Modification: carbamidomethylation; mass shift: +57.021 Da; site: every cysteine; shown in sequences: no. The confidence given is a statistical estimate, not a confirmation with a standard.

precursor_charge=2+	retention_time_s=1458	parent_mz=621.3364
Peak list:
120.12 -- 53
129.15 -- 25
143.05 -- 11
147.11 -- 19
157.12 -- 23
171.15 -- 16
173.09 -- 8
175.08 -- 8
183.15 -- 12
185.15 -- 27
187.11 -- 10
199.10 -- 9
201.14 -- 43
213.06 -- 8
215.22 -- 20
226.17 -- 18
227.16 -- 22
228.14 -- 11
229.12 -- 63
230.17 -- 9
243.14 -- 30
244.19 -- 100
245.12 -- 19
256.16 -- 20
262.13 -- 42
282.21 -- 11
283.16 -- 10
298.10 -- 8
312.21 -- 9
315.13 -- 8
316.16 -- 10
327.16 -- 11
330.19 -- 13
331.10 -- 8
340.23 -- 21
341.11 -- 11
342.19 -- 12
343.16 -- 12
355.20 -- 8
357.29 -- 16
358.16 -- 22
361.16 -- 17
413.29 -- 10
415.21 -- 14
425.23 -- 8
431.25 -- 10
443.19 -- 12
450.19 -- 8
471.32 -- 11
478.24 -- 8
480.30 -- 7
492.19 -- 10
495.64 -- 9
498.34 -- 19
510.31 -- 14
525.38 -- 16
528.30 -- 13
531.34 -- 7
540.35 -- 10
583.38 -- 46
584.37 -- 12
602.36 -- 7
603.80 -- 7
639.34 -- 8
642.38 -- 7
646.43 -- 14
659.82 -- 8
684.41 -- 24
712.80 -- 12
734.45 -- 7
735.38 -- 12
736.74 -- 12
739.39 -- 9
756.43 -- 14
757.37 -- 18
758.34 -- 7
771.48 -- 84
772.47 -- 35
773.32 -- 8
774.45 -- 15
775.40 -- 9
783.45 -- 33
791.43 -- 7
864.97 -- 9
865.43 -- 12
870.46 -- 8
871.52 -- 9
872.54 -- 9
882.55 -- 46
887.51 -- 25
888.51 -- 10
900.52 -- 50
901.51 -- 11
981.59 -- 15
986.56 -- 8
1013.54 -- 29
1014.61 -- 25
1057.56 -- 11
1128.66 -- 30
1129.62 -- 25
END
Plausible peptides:
  IDLESTPEIPK, 99%
Chemical formula: C55H92N12O20
Calculated mass: 1240.6551 Da
Mass error: +2.5 ppm
Bonds covered: 10 of 10
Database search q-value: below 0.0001
Precursor neutral mass: 1240.658 Da
Ions assigned: 129.15 [y1-H2O], 147.11 [y1], 201.14 [a2], 226.17 [y2-H2O], 227.16 [y2-NH3], 229.12 [b2], 244.19 [y2], 340.23 [y3-NH3], 342.19 [b3], 357.29 [y3], 471.32 [b4], 540.35 [b5-H2O], 583.38 [y5], 584.37 [y5 isotope], 642.38 [b6-NH3], 684.41 [y6], 756.43 [b7], 771.48 [y7], 772.47 [y7 isotope], 900.52 [y8], 901.51 [y8 isotope], 1013.54 [y9], 1128.66 [y10], 1129.62 [y10 isotope]

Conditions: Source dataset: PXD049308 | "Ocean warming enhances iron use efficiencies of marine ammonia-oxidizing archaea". Material from Nitrosopumilus maritimus SCM1 was analysed. The protein sample was treated with trypsin for digestion. The mass spectrometer was Orbitrap Fusion. Expect fragment mass errors of up to 0.5 m/z.